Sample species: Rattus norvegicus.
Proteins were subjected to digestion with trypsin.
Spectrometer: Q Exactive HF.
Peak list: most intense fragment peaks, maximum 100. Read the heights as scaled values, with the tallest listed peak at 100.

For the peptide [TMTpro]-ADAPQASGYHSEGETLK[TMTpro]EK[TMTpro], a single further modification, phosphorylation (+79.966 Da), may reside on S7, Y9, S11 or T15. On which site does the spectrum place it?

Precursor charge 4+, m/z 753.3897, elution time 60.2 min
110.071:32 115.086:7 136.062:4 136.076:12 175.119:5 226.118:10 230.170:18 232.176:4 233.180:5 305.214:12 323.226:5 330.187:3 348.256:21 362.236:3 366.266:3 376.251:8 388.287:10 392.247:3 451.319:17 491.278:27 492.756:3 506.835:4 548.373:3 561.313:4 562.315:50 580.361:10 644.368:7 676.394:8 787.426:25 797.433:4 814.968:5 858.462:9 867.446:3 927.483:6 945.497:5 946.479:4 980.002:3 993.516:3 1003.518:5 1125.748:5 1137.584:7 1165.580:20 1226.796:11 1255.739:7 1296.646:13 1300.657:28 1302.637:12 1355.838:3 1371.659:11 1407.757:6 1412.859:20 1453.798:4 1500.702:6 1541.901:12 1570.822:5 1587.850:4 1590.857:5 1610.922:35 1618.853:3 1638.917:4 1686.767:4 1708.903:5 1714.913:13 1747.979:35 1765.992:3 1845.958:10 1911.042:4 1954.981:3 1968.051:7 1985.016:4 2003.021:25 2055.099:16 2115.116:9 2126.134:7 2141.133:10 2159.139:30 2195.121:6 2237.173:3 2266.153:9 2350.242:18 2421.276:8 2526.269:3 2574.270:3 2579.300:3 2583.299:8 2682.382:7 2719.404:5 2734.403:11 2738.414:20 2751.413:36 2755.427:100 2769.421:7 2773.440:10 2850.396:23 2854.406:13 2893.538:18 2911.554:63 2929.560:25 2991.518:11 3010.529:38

b9 at 1165.580, b10 at 1302.637 and y10 at 1845.958: consistent with S11, not with Y9. S11 fits b9 at 1165.580, b10 at 1302.637 and y10 at 1845.958; the alternative, S7, fails to. ion(s): y5 at 1226.796, y7 at 1412.859 and y8 at 1541.901 | fits: S11 | does not fit: T15. Result: site S11, [TMTpro]-ADAPQASGYHS[Phospho]EGETLK[TMTpro]EK[TMTpro].

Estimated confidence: 0.99
Labelled peaks:
mz,ion
110.07,imm H
136.08,imm Y
305.21,intact tag
348.26,a1
376.25,b1
451.32,y1
491.28,b2
506.84,y3^2
562.32,b3
580.36,y2
787.43,b5
858.46,b6
927.48,b7-H2O
945.50,b7
1125.75,y4
1137.58,a9
1165.58,b9
1226.80,y5
1302.64,b10
1355.84,y6
1371.66,b11-H3PO4
1412.86,y7
1500.70,b12-H3PO4
1541.90,y8
1610.92,y9-H3PO4
1686.77,b14-H3PO4
1708.90,y9
1747.98,y10-H3PO4
1845.96,y10
1911.04,y11-H3PO4
1968.05,y12-H3PO4
2055.10,y13-H3PO4
2126.13,y14-H3PO4
3010.53,prec